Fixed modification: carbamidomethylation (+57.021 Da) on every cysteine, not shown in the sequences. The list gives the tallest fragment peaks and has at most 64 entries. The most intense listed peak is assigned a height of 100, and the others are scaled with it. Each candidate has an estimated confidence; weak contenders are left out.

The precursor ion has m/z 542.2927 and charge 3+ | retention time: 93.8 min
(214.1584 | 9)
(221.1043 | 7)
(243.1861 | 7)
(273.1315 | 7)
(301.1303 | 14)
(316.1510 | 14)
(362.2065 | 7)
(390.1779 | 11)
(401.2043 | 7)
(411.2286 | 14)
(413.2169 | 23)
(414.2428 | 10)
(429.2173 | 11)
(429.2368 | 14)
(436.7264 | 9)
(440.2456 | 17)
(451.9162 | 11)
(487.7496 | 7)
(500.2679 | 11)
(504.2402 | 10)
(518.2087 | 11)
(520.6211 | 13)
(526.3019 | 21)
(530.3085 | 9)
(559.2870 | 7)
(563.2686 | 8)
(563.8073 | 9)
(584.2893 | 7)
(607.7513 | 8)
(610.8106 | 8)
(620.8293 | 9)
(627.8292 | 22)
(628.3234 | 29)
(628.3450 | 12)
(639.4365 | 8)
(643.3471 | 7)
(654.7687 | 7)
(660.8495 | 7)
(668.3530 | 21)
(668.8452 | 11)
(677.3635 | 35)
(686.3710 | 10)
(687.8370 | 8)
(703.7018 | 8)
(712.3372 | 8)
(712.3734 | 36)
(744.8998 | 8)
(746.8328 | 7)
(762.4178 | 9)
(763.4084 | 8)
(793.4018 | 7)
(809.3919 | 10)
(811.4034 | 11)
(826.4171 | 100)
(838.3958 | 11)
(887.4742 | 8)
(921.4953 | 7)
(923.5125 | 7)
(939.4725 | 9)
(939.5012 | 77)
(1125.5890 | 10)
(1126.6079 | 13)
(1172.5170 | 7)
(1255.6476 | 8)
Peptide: TGIVESVINWLEHK (almost certain, 99%)
Modifications: none | Elemental formula: C74H117N19O22 | Monoisotopic mass: 1623.8621 Da | Share of listed intensity explained: 51% | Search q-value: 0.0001 | Precursor neutral mass: 1623.856 Da
Labelled peaks: internal NW at 301.1303; internal VES at 316.1510; y3 at 413.2169; internal IVES at 429.2368; b5 at 500.2679; y4 at 526.3019; y10++ at 627.8292; b7-H2O at 668.3530; y11-NH3++ at 668.8452; y11++ at 677.3635; b7 at 686.3710; y5 at 712.3734; y13++ at 762.4178; y6-NH3 at 809.3919; y6 at 826.4171; y7-H2O at 921.4953; y7 at 939.5012; y9 at 1125.5890

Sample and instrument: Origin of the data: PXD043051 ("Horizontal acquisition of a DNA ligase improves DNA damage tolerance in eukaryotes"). Sample origin: Adineta vaga. Conditions of this sample: material: whole animal soluble protein extract. Proteins were digested with trypsin. Measured on timsTOF Pro.